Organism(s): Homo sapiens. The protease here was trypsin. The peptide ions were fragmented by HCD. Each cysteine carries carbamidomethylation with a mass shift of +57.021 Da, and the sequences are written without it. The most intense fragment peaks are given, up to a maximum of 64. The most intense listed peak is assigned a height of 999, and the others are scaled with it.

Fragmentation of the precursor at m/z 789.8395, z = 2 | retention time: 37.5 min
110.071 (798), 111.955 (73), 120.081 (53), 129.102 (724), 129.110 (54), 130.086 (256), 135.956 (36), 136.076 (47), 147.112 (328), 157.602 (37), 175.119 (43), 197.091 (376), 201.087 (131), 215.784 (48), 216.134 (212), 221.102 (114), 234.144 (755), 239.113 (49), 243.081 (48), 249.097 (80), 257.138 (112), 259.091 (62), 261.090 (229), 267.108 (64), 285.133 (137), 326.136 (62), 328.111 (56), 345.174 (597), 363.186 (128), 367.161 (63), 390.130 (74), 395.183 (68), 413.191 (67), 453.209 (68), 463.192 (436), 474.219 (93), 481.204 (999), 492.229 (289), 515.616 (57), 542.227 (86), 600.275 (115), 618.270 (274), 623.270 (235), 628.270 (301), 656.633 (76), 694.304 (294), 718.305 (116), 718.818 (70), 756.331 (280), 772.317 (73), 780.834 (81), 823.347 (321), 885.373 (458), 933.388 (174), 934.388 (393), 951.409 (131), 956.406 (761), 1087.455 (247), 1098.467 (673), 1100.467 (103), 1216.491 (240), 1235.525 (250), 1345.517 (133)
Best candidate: [+42.0106]-TAEHFQEAMEESK (very strong, 99%)
Modifications: acetylation on the N-terminus; Mass error: -1.5 ppm; Matched intensity: 92%; Backbone bonds with an ion: 11 of 12; Protein match: 45 kDa calcium-binding protein (SDF4, Q9BRK5); Residues: 131-143
Ions assigned: y1 +K = 147.112, y2 +S = 234.144, y3 +E = 363.186, y4 +E = 492.229, y5 +M = 623.270, y6 +A = 694.304, y7 +E = 823.347, y8 +Q = 951.409, y9 +F = 1098.467, y10 +H = 1235.525, y10^2+ = 618.270, y12^2+ +AE = 718.305, b4 = 481.204, b5 +F = 628.270, b6 +Q = 756.331, b7 +E = 885.373, b8 +A = 956.406, b9 +M = 1087.455, b10 +E = 1216.491, b11 +E = 1345.517, y1-H2O = 129.102, y1-NH3 = 130.086, y2-H2O = 216.134, y3-H2O = 345.174, y4-H2O = 474.219, y8-H2O = 933.388, y8-NH3 = 934.388, b2-H2O = 197.091, b3-H2O = 326.136, b4-H2O = 463.192, a4 = 453.209, a5 = 600.275, parent-H2O^2+ = 780.834, internal-AE = 201.087, internal-EH-CO = 239.113, internal-ME-H2O = 243.081, internal-EH-H2O = 249.097, internal-HF-CO = 257.138, internal-EE = 259.091, internal-ME = 261.090, internal-EH = 267.108, internal-HF = 285.133, internal-MEE = 390.130, internal-HFQ = 413.191, Imm-H = 110.071, Imm-F = 120.081